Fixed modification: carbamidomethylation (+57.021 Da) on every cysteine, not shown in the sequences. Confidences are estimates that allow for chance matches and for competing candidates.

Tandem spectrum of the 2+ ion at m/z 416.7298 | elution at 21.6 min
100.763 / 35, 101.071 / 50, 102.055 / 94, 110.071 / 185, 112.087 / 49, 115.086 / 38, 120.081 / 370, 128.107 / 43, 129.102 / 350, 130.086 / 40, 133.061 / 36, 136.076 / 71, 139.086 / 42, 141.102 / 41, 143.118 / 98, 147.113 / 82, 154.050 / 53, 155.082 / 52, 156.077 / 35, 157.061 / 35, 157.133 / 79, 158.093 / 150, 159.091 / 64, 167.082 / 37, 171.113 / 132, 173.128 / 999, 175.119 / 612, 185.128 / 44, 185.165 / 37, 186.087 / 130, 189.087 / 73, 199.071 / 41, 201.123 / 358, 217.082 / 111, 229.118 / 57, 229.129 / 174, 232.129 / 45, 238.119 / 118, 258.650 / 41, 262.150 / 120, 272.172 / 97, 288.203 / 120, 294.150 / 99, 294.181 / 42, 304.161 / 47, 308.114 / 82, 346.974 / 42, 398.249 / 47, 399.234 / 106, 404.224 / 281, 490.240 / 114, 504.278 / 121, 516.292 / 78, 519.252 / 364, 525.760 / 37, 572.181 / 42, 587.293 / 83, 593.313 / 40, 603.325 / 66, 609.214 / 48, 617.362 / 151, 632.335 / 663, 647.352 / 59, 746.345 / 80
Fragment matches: imm(Q) at 101.071, imm(R-NH3) at 112.087, y1-NH3 at 158.093, a2 at 173.128, y1 at 175.119, DT-CO internal at 189.087, DT-H2O internal at 199.071, b2 at 201.123, DT internal at 217.082, LD internal at 229.118, y3 at 404.224, y4 at 519.252, y5 at 632.335
Peptide matches:
1) SLLDTQR | 60%

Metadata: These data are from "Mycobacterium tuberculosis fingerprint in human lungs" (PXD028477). Organisms in this study: Homo sapiens and Mycobacterium tuberculosis H37Rv. Conditions of this sample: material: exhaled breath condensate; extract: total protein, trypsin digest. Protein cleavage by trypsin. The instrument in this experiment was Q Exactive HF-X.